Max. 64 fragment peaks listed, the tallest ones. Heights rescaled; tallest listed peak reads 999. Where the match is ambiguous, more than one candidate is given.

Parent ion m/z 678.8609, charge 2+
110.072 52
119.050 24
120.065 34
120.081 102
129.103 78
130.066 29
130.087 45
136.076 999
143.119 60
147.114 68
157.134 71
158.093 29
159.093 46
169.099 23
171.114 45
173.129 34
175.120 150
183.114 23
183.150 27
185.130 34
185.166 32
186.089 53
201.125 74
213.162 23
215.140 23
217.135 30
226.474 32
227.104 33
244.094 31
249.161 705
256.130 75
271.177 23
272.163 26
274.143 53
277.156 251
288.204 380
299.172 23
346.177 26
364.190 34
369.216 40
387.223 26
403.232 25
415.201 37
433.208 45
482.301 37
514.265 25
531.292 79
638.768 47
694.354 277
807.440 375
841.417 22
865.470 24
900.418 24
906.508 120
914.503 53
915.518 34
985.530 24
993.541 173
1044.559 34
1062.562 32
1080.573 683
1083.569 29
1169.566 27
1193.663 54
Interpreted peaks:
ion	m/z
immonium Y	136.076
y1-NH3	158.093
int LS-CO	173.129
y1	175.120
int LS-H2O	183.114
int VL-CO	185.166
int LS	201.125
int VL	213.162
int QD	244.094
a2	249.161
int SSV-H2O	256.130
y2-NH3	271.177
int SSV	274.143
b2	277.156
y2	288.204
b3-H2O	346.177
b3	364.190
int LSSV	387.223
y3	403.232
b4-H2O	433.208
y4-NH3	514.265
y4	531.292
y5	694.354
y6	807.440
y7	906.508
y8	993.541
y9-H2O	1062.562
y9	1080.573
y10	1193.663
Matches:
  YLSSVLYQDLR	near certain
Modified residues: none
Calculated mass: 1355.7085 Da
Error: -0.9 ppm
Explained intensity: 78%
Observed mass: 1355.707 Da

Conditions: Enzyme: trypsin. Fragmentation mode: HCD.